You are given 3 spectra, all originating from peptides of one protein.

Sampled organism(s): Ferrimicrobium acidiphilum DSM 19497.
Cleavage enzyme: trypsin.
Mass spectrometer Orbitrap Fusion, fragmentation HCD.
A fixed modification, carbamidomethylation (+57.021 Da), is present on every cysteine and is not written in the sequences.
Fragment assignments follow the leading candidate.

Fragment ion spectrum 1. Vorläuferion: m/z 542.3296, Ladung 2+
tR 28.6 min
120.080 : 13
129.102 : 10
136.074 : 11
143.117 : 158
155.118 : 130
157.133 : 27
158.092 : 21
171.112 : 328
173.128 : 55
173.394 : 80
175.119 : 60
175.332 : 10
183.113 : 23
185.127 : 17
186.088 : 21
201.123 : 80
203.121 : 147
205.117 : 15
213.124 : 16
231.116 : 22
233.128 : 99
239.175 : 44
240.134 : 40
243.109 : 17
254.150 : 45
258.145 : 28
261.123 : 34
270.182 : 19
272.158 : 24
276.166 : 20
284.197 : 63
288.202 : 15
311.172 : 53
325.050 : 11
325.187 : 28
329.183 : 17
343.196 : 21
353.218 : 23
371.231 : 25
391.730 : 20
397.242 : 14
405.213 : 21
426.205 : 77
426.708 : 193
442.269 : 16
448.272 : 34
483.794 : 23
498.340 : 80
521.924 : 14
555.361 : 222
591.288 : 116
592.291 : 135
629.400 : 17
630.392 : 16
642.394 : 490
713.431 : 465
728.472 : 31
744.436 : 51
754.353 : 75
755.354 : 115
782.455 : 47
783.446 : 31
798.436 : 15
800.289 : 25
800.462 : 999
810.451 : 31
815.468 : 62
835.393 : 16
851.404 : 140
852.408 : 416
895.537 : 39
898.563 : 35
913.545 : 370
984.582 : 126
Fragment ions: y1 175.12 | y2 288.20 | y4 498.34 | y5 555.36 | y6 642.39 | y7 713.43 | y8 800.46 | y9 913.55 | y10 984.58 | b2 171.11 | b3 284.20 | b4 371.23 | b5 442.27 | y1-NH3 158.09 | y8-H2O 782.46 | y8-H2O(2+) 391.73 | y9-H2O 895.54 | y9-H2O(2+) 448.27 | y10-H2O(2+) 483.79 | b4-H2O 353.22 | a2 143.12 | int AL-CO 157.13 | int LS-CO 173.13 | int LS-H2O 183.11 | int AL 185.13 | int LS 201.12 | int ALS-H2O 254.15 | int ALS 272.16 | int ALSA 343.20
Rank 1: VALSASGPILR
Probability: 0.99

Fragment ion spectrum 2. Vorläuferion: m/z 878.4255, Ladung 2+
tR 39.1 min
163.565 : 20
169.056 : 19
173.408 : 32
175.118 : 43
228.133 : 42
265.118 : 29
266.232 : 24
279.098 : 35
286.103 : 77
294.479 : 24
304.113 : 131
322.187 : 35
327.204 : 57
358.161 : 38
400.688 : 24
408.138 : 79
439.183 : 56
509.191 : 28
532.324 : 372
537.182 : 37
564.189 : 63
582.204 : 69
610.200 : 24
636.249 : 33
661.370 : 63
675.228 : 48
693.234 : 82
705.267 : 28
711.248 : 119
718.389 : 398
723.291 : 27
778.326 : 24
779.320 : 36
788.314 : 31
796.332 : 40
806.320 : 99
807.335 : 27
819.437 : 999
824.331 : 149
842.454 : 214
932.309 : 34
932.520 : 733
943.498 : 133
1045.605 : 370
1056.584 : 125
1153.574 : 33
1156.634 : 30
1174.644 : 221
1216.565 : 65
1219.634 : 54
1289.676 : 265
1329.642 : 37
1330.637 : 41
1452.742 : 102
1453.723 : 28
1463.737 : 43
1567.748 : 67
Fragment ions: y1 175.12 | y2 322.19 | y4 532.32 | y5 661.37 | y6 718.39 | y7 819.44 | y8 932.52 | y9 1045.61 | y10 1174.64 | y11 1289.68 | y12 1452.74 | b3 304.11 | b5 582.20 | b6 711.25 | b7 824.33 | y10-H2O 1156.63 | b3-H2O 286.10 | b5-H2O 564.19 | b6-H2O 693.23 | b7-H2O 806.32 | a7 796.33 | int DY 279.10 | int DEL 358.16 | int YDE 408.14
Rank 1: TSDYDELITGQ(+0.98)PIFR
Probability: 0.99

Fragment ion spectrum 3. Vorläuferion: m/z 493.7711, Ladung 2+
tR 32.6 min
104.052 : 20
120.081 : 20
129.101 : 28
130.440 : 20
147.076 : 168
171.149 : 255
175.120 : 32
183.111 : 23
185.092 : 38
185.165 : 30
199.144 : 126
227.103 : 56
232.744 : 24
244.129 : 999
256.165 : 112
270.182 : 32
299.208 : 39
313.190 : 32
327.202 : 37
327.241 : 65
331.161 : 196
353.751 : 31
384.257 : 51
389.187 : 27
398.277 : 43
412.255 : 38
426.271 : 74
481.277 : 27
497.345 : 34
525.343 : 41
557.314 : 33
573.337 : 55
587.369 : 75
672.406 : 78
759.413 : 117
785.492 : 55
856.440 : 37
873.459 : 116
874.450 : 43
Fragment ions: y1 147.08 | y2 244.13 | y3 331.16 | b2 199.14 | b3 256.17 | b5 412.26 | b6 525.34 | y2-NH3 227.10 | a2 171.15 | a5 384.26 | a6 497.35 | int SP 185.09 | int VGI 270.18 | int VGVG 313.19 | int GVGI 327.20 | int GIMS 389.19 | imm. M 104.05
Rank 1: VVGVGIMSPQ
Probability: 0.99

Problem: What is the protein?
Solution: NADH-quinone oxidoreductase subunit D (nqo4, A0A0D8FXH2).

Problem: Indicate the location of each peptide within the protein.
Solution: TSDYDELITGQPIFR (242-256), VVGVGIMSPQ (259-268), VALSASGPILR (271-281).

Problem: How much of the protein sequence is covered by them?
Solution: Coverage = 36/450 residues = 8%.